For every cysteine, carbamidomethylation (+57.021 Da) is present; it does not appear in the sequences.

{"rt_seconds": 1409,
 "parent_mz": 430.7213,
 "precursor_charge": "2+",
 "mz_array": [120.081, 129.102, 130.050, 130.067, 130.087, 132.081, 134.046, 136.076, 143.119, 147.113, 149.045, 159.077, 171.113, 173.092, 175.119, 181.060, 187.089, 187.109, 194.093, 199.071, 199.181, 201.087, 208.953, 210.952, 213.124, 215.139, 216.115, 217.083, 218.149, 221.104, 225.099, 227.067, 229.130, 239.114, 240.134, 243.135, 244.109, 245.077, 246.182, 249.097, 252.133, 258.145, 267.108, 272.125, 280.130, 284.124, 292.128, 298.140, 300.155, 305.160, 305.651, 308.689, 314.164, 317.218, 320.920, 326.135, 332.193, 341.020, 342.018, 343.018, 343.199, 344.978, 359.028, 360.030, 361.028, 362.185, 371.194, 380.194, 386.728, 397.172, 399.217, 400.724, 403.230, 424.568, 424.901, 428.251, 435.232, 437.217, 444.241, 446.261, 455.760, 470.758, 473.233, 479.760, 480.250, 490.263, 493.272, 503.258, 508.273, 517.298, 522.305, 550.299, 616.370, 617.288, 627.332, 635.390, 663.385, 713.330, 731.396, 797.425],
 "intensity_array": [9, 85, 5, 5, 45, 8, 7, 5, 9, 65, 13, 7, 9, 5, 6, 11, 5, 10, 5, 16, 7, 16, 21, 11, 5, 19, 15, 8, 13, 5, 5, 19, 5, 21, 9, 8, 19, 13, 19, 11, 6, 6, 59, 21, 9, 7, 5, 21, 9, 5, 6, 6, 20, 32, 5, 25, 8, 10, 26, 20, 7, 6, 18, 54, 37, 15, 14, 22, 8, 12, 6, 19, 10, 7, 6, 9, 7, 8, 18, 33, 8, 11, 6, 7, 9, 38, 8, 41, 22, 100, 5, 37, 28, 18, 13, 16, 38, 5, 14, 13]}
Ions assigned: y5 at 517.298; y1-H2O at 129.102; y1 at 147.113; y1-NH3 at 130.087; y4 at 446.261; y3 at 317.218; y6 at 616.370; b3-H2O at 326.135; int AEA at 272.125; y2 at 246.182; b2-H2O at 227.067; y7 at 731.396; int VAEA at 371.194; b2 at 245.077; b4-H2O at 397.172; int VAE at 300.155; y4-H2O at 428.251; a2 at 217.083; y6^2 at 308.689
Top hit: EDVAEAVK [high]
Modifications: none; Cleavages seen: 7 of 7; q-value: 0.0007; Source protein: Formate dehydrogenase (AO090701000046, Q2U9F8); Organism: Aspergillus oryzae; Measured neutral mass: 859.428 Da; Residues the ladder does not order: none
Probably mixed in: HEIIGLHSAGQK [z=3] - b2 at 267.108; y3 at 332.193; b3 at 380.194; y4 at 403.230; y5 at 490.263; b5 at 550.299; b6 at 663.385; y8 at 797.425

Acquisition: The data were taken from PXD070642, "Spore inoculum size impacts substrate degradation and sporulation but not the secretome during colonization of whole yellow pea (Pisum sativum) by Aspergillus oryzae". The study covers Lathyrus oleraceus and Aspergillus oryzae RIB40. Conditions of this sample: material: aqueous extract of colonized pea; time: 7 days; medium: whole yellow pea (solid-state fermentation). The protease used was trypsin. Note that the instrument was Orbitrap Exploris 480.